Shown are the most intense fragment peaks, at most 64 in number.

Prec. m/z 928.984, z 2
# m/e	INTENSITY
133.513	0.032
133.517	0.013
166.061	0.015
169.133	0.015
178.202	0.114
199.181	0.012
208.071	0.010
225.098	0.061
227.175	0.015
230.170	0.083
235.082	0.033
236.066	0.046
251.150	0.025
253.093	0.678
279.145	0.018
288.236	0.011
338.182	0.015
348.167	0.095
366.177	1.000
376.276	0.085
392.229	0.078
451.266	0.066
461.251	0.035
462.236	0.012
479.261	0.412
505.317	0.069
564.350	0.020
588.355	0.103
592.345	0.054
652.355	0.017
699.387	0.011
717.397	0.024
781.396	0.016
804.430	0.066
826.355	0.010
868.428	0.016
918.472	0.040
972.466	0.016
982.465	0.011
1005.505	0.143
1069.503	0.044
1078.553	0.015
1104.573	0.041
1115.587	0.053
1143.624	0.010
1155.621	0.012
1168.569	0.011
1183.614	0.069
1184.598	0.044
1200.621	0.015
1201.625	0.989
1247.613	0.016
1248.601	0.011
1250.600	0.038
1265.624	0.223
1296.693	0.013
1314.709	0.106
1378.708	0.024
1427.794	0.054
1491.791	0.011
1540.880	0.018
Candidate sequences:
* DHLLIPVSNSEM(+15.99)EK(+229.16), 0.99
Modified residues: oxidation on M12 and a TMT 6/10/11-plex tag on K14; Bonds covered: 12 of 13; From protein: N(G),N(G)-dimethylarginine dimethylaminohydrolase 1 (Ddah1, Q9CWS0); Residues: 254-267; Neutral mass: 1855.953 Da; Order taken from the database: D1-H2
What each peak is:
- int(LL-CO), 199.181
- a2, 225.098
- int(LL), 227.175
- cleaved tag, 230.170
- b2-H2O, 235.082
- int(HL), 251.150
- b2, 253.093
- a3, 338.182
- b3-H2O, 348.167
- b3, 366.177
- y1, 376.276
- a4, 451.266
- b4-H2O, 461.251
- b4, 479.261
- y2, 505.317
- a5, 564.350
- y3-CH4SO, 588.355
- b5, 592.345
- y3, 652.355
- y4-CH4SO, 717.397
- y4, 781.396
- y5-CH4SO, 804.430
- y5, 868.428
- y6-CH4SO, 918.472
- y6, 982.465
- y7-CH4SO, 1005.505
- y7, 1069.503
- y8-CH4SO, 1104.573
- y8, 1168.569
- y9-CH4SO, 1201.625
- y9-H2O, 1247.613
- y9-NH3, 1248.601
- y9, 1265.624
- y10-CH4SO, 1314.709
- y10, 1378.708
- y11-CH4SO, 1427.794
- y11, 1491.791
- y12-CH4SO, 1540.880

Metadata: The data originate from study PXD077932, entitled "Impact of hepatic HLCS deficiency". The sample was obtained from Mus musculus. Recorded for this sample: run type: fraction series; material: liver; genotype: Hlcs floxed; time: 24 h fasted; tmt mix: eGFP-injected control and iCre-injected Hlcs liver knockout; fraction: 22. Protease used: trypsin. Recorded with HCD fragmentation (instrument: Orbitrap Fusion Lumos).